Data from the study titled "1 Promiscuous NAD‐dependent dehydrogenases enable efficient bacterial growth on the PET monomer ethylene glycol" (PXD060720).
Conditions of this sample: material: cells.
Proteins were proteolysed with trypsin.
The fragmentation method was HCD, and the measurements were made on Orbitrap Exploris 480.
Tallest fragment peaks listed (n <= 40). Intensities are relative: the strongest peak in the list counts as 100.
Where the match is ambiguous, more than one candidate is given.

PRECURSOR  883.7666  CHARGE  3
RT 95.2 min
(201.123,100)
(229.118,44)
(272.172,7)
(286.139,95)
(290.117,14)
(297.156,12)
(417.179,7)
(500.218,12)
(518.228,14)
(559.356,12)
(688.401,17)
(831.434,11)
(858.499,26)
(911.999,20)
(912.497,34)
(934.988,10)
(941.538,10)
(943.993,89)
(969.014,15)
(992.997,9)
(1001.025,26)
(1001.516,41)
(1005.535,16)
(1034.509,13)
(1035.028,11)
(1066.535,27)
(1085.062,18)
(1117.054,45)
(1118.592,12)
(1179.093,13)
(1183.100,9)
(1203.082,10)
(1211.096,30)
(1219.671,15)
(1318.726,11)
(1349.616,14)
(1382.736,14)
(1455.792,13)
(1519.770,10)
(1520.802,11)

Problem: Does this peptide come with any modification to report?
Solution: Yes. The peptide carries the following: oxidation on M16.

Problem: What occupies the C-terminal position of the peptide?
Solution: It is arginine (R).

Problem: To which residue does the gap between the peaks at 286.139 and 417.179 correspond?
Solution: Spacing 131.040 -> methionine (M), residue mass 131.040.

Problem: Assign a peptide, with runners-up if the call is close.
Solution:
- DLGMTMNPQAAHYTLM(ox)GIETLGLR: 99%

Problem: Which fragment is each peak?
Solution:
ion	m/z
a2+	201.12
b2+	229.12
b3+	286.14
internal-GMT	290.12
internal-PQA	297.16
b4+	417.18
b5-H2O+	500.22
b5+	518.23
y5+	559.36
y6+	688.40
y15++	831.43
y8+	858.50
y17-CH4SO++	912.00
y17-CH4SO++ iso1	912.50
y17-H2O++	934.99
y9-CH4SO+	941.54
y17++	943.99
y18-CH4SO++	969.01
y18++	1001.03
y9+	1005.54
y19++	1066.54
y20-CH4SO++	1085.06
y20++	1117.05
y22-CH4SO++	1179.09
y22++	1211.10
y11+	1219.67
y12+	1382.74
y13-CH4SO+	1455.79

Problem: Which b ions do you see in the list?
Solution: b2, b3, b4 and b5.

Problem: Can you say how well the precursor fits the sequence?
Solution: Computed m/z 883.7660, giving +0.7 ppm error.

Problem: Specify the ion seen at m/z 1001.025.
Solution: m/z 1001.025 represents y18++, namely the last 18 residues (NPQAAHYTLMGIETLGLR), charge 2+.

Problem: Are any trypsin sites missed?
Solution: None.